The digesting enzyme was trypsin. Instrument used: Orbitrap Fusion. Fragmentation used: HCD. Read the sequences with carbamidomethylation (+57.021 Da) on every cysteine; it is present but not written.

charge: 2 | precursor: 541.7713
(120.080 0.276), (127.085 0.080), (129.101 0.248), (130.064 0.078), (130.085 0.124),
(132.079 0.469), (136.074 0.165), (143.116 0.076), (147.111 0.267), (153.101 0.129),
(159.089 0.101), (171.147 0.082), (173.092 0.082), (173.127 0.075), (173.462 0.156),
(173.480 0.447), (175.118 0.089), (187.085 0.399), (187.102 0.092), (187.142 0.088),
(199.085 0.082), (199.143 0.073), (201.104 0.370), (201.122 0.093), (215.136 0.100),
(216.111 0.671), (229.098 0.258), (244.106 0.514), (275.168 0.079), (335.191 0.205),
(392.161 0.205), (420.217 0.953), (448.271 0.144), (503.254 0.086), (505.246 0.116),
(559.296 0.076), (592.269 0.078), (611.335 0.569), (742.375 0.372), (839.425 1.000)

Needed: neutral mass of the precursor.
The m/z less the proton mass (1.00728), all multiplied by 2, is 1081.528 Da.

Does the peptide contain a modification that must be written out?
No, none.

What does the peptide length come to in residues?
It has 9 residues.

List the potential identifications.
GWPMYLSTK
Match probability: 0.99

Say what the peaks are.
129.101 y(1)-H2O+, 130.085 y(1)-NH3+, 136.074 Y immonium, 147.111 y(1)+, 159.089 W immonium, 173.127 internal-LS-CO, 201.104 internal-PM-CO, 201.122 internal-LS, 216.111 a(2)+, 229.098 internal-PM, 244.106 b(2)+, 335.191 y(3)+, 392.161 internal-PMY, 420.217 y(7)++, 448.271 y(4)+, 505.246 internal-PMYL, 611.335 y(5)+, 742.375 y(6)+, 839.425 y(7)+

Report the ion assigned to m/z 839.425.
That's y(7)+ at m/z 839.425, in other words the last 7 residues (PMYLSTK), charge 1+.

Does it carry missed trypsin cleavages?
It has none.

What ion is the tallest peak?
The peak at m/z 839.425 belongs to y(7)+, i.e. the last 7 residues (PMYLSTK), charge 1+.